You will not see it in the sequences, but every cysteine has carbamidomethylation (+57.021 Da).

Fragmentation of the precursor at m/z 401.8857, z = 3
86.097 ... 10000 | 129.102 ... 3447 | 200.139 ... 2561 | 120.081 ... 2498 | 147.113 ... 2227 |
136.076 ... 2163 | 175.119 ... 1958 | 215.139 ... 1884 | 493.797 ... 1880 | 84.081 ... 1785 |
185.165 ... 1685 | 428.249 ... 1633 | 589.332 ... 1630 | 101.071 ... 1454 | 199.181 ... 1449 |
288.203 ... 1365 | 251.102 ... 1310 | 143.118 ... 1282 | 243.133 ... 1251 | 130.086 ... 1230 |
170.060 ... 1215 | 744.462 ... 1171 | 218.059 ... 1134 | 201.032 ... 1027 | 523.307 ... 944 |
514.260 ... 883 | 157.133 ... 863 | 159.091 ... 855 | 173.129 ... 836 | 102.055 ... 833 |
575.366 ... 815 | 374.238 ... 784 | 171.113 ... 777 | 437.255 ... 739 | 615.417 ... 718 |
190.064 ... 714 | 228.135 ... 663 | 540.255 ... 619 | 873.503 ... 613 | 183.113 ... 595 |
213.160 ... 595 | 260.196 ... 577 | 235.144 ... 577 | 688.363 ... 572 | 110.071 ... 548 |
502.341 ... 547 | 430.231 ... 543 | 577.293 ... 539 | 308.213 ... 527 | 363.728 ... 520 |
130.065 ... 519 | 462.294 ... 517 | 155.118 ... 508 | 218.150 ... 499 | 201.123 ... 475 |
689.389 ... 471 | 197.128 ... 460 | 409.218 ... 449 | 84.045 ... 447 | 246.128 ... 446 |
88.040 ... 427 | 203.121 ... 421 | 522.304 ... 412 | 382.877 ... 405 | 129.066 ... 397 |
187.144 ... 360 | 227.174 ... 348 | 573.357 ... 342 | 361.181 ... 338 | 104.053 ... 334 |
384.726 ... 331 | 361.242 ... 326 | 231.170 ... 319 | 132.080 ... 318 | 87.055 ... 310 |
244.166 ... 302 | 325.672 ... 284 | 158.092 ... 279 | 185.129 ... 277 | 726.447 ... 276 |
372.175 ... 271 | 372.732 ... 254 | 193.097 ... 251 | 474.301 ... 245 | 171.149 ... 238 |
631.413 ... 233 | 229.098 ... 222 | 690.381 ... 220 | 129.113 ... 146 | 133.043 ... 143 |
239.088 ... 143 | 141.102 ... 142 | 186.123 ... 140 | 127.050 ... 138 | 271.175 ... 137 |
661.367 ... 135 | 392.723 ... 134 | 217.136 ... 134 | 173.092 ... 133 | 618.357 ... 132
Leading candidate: GCLEELKNLK
How sure: 0.99
Other contenders: none close
Modifications: only the fixed ones | Formula: C51H90N14O17S | Bonds covered: 8 of 9
Peak annotations:
imm. E-18 84.045
imm. K-17 84.081
imm. L/I 86.097
imm. N 87.055
imm. E 102.055
y1-18 129.102
y1-17 130.086
imm. C(cam) 133.043
y1 147.113
a2 190.064
b2 218.059
y2 260.196
y5^2 308.213
y6-18^2 363.728
internal-LEE 372.175
y6^2 372.732
y3 374.238
y9^3 382.877
y7-18^2 428.249
y7^2 437.255
y8^2 493.797
y5 615.417
y6-18 726.447
y6 744.462
y7 873.503

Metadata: The protease used was trypsin.